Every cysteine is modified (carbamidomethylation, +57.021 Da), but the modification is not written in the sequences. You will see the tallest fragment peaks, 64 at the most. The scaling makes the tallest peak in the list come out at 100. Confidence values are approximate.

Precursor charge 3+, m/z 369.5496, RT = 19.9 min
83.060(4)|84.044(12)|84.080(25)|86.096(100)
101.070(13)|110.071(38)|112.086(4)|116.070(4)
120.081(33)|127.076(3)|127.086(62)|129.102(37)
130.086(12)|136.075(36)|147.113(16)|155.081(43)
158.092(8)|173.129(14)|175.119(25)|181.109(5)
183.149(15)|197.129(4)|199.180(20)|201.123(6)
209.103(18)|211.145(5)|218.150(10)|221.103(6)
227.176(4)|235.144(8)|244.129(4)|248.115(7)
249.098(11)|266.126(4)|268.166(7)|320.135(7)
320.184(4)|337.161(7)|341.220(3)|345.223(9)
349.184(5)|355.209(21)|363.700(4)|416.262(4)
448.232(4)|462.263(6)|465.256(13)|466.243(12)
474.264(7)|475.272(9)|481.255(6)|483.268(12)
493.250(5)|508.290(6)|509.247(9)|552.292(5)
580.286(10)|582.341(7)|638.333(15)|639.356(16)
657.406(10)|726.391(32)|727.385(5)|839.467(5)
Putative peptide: GPLLSGVQHAK (very strong)
Calculated mass: 1105.6244 Da
Precursor error: +2.3 ppm
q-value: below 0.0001
Order not fixed by the main ion series: G1-P2
Fragment assignments:
86.096 imm. L/I
127.086 a(2)
155.081 b(2)
110.071 imm. H
129.102 y(1)-H2O
726.391 y(7)
84.080 imm. K-NH3
355.209 y(3)
199.180 internal LL-CO
209.103 internal HA
639.356 y(6)
147.113 y(1)
183.149 internal PL-CO
465.256 y(4)-H2O
101.070 imm. Q
483.268 y(4)
130.086 y(1)-NH3
466.243 y(4)-NH3
84.044 imm. Q-NH3
218.150 y(2)
337.161 internal QHA
582.341 y(5)
268.166 b(3)
201.123 y(2)-NH3
839.467 y(8)
181.109 internal HA-CO
211.145 internal PL
266.126 internal QH
244.129 internal SGV
363.700 y(7)²⁺
320.184 y(6)²⁺
227.176 internal LL

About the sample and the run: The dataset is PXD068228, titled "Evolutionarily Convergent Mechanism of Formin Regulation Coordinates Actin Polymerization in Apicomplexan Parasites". Organism of origin: Toxoplasma gondii ME49. Recorded for this sample: strain: ME49; extract: in-gel tryptic digest. Cleavage enzyme: trypsin. The mass spectrometer was Orbitrap Eclipse.